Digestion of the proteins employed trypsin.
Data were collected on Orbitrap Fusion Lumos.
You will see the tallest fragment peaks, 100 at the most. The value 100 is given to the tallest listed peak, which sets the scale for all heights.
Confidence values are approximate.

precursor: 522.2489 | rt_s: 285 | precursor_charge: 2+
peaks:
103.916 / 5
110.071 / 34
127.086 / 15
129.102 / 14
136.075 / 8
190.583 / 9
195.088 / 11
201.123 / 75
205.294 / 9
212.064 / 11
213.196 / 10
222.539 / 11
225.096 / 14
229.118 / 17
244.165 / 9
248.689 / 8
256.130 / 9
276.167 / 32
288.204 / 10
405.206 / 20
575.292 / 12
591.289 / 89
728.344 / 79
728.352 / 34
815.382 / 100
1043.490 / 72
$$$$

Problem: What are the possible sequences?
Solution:
* DLSHWETR [99%]

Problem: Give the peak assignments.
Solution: immonium H 110.071, a2 201.123, internal SH 225.096, b2 229.118, y2 276.167, y3 405.206, y4 591.289, y5 728.344, y6 815.382, precursor 1043.490